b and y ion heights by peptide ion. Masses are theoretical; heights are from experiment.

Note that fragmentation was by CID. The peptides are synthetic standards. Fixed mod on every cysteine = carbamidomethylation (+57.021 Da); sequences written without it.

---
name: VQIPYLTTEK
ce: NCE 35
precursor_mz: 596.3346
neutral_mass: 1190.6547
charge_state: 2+
m_z: [228.134,276.155,296.171,341.218,377.203,426.229,438.271,478.251,482.771,546.800,591.335,601.334,714.419,754.398,815.466,851.451,916.514,964.535,1045.556,1092.594]
RelativeIntensity: [0.30,0.01,0.01,0.22,0.01,0.01,0.01,0.02,0.04,0.02,0.01,0.01,0.01,0.01,0.01,1.00,0.01,0.41,0.01,0.01]
annotation: ["b2","y2","y5(2+)","b3","y3","y7(2+)","b4","y4","y8(2+)","y9(2+)","y5","b5","b6","y6","b7","y7","b8","y8","b9","y9"]

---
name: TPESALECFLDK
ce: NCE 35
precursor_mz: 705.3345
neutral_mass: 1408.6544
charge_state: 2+
m_z: [199.108,262.140,328.150,375.224,406.186,415.182,462.728,486.219,498.247,522.292,541.763,599.304,606.284,654.811,682.323,728.346,811.365,888.377,924.450,995.487,1035.445,1082.519,1148.529,1211.561,1263.556,1308.614]
RelativeIntensity: [0.02,0.12,0.12,0.11,0.01,0.09,0.02,0.14,0.05,0.16,0.01,0.19,0.06,0.79,0.65,0.16,0.93,0.07,1.00,0.53,0.07,0.80,0.16,0.35,0.15,0.02]
annotation: ["b2","y2","b3","y3","y6(2+)","b4","y7(2+)","b5","y8(2+)","y4","y9(2+)","b6","y10(2+)","y11(2+)","y5","b7","y6","b8","y7","y8","b9","y9","b10","y10","b11","y11"]

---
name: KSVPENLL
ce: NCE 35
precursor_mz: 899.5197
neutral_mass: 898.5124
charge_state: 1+
m_z: [315.203,359.229,412.255,488.271,541.298,585.324,655.341,684.393,768.425,771.425]
RelativeIntensity: [0.01,0.02,0.01,0.01,0.05,1.00,0.06,0.13,0.33,0.02]
annotation: ["b3","y3","b4","y4","b5","y5","b6","y6","b7","y7"]

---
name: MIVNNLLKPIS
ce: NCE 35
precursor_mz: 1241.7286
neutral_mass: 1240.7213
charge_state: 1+
m_z: [444.282,458.243,557.366,572.286,670.450,685.370,784.493,798.454,898.536,926.549,997.604,1023.602,1110.688,1136.686]
RelativeIntensity: [0.12,0.04,0.08,0.12,0.05,0.71,0.07,0.85,0.08,0.49,0.11,0.16,0.01,1.00]
annotation: ["y4","b4","y5","b5","y6","b6","y7","b7","y8","b8","y9","b9","y10","b10"]

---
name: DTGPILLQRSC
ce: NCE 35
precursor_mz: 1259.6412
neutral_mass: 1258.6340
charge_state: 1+
m_z: [371.156,422.182,484.240,550.240,597.324,663.324,710.408,776.408,838.467,889.492,986.545,994.568,1043.567,1081.600,1144.614]
RelativeIntensity: [0.01,0.01,0.01,0.01,0.01,0.01,0.01,0.01,0.01,0.01,0.02,0.04,0.04,0.05,1.00]
annotation: ["b4","y3","b5","y4","b6","y5","b7","y6","b8","y7","y8","b9","y9","b10","y10"]

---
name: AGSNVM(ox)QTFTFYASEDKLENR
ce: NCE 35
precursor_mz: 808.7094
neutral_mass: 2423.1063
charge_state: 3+
m_z: [266.148,289.162,330.141,330.195,387.709,418.204,429.209,452.230,531.265,531.289,576.245,612.796,659.383,686.331,704.303,774.410,860.912,903.453,924.942,947.420,952.419,990.485,998.459,1047.994,1053.467,1061.522,1068.483,1105.015,1125.505,1148.531,1200.535,1224.585,1363.599,1371.654,1434.636,1472.702,1521.668,1619.770,1650.710]
RelativeIntensity: [0.01,0.03,0.03,0.03,0.01,0.02,0.06,0.01,0.04,0.04,0.03,0.02,0.03,0.07,0.08,0.04,0.23,0.01,0.16,0.02,0.02,0.05,1.00,0.21,0.04,0.02,0.02,0.05,0.01,0.02,0.01,0.01,0.01,0.03,0.01,0.01,0.01,0.01,0.01]
annotation: ["y4(2+)","y2","b4","y5(2+)","y6(2+)","y3","b5","y7(2+)","y9(2+)","y4","b6","y10(2+)","y5","y11(2+)","b7","y6","y14(2+)","y7","y15(2+)","b17(2+)","b9","y8","y16(2+)","y17(2+)","b10","y9","b19(2+)","y18(2+)","b20(2+)","y19(2+)","b11","y10","b12","y11","b13","y12","b14","y13","b15"]

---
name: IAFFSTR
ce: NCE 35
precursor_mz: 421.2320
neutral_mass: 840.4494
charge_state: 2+
m_z: [175.119,185.128,276.167,329.171,332.197,363.199,479.265,510.267,566.297,657.336,667.345,728.373]
RelativeIntensity: [0.01,0.38,0.02,0.29,0.12,0.16,0.04,0.30,0.01,1.00,0.01,0.12]
annotation: ["y1","b2","y2","y5(2+)","b3","y3","b4","y4","b5","y5","b6","y6"]

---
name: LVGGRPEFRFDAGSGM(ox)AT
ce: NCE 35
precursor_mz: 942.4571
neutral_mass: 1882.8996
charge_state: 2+
m_z: [327.203,338.138,395.159,482.192,483.304,506.788,539.213,580.322,580.357,610.250,637.836,673.354,701.865,709.399,725.277,745.381,773.892,779.359,836.381,847.409,856.468,872.345,882.928,885.915,1012.569,1028.447,1159.637,1175.515,1274.664,1304.558,1345.701,1401.610,1402.723,1489.755]
RelativeIntensity: [0.01,0.01,0.01,0.02,0.11,0.02,0.02,0.03,0.03,0.13,1.00,0.04,0.04,0.31,0.05,0.03,0.08,0.01,0.07,0.08,0.06,0.04,0.78,0.07,0.05,0.02,0.06,0.18,0.28,0.01,0.02,0.07,0.02,0.01]
annotation: ["b4","y3","y4","y5","b5","b9(2+)","y6","b10(2+)","b6","y7","b11(2+)","b12(2+)","b13(2+)","b7","y8","b14(2+)","b15(2+)","y14(2+)","y16(2+)","b16(2+)","b8","y9","b17(2+)","y17(2+)","b9","y10","b10","y11","b11","y12","b12","y13","b13","b14"]